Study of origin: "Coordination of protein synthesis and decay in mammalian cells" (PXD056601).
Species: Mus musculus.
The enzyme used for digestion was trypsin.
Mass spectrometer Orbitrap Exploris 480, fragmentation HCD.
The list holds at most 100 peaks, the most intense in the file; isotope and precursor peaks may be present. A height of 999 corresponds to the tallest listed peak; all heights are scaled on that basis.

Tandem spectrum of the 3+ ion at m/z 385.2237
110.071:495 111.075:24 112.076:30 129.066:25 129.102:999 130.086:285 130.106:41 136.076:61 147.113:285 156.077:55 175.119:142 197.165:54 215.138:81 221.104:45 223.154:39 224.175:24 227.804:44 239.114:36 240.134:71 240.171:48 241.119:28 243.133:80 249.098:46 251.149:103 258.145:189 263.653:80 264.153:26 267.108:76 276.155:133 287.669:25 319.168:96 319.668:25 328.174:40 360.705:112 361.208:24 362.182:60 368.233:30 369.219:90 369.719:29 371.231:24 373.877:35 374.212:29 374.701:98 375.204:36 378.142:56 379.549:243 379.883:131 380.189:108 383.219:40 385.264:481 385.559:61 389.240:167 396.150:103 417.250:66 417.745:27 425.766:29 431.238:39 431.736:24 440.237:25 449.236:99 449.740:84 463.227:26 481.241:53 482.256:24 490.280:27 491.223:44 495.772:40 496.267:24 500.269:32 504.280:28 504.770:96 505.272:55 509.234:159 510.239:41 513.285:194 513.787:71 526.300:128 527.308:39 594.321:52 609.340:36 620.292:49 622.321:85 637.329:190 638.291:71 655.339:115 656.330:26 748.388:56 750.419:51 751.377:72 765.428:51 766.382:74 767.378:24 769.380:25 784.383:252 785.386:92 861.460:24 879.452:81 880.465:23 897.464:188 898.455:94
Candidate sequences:
#1 KKLEEHLEK	99%
Mods: none
Chemical formula: C51H88N14O16
Monoisotopic mass: 1152.6503 Da
Matched intensity: 70%
Backbone bonds with an ion: 8 of 8
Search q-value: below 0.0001
Protein: Protein Hook homolog 3 (Hook3, Q8BUK6)
Residues: 546-554
Neutral mass: 1152.649 Da
Stretches of unproven order: none
Fragment matches: 147.11: y1+, 276.16: y2+, 389.24: y3+, 526.30: y4+, 263.65: y4++, 655.34: y5+, 328.17: y5++, 784.38: y6+, 897.46: y7+, 449.24: y7++, 513.29: y8++, 129.10: b2++, 765.43: b6+, 383.22: b6++, 504.28: b8++, 130.09: y1-NH3+, 258.15: y2-H2O+, 371.23: y3-H2O+, 637.33: y5-H2O+, 319.17: y5-H2O++, 766.38: y6-H2O+, 879.45: y7-H2O+, 440.24: y7-H2O++, 504.77: y8-NH3++, 240.17: b2-NH3+, 748.39: b6-NH3+, 374.70: b6-NH3++, 431.24: b7-NH3++, 495.77: b8-NH3++, 379.55: precursor-NH3+++, 215.14: internal LE-CO, 223.15: internal HL-CO, 239.11: internal EH-CO, 243.13: internal LE, 249.10: internal EH-H2O, 251.15: internal HL, 267.11: internal EH, 378.14: internal EEH-H2O, 396.15: internal EEH, 500.27: internal KLEE, 509.23: internal LEEH, 110.07: H immonium, 111.08: H immonium iso1, 264.15: y4++ iso1, 319.67: y5-H2O++ iso1, 375.20: b6-NH3++ iso1, 379.88: precursor-NH3+++ iso1, 431.74: b7-NH3++ iso1, 449.74: y7++ iso1, 505.27: y8-NH3++ iso1, 510.24: internal LEEH iso1, 513.79: y8++ iso1, 527.31: y4+ iso1, 785.39: y6+ iso1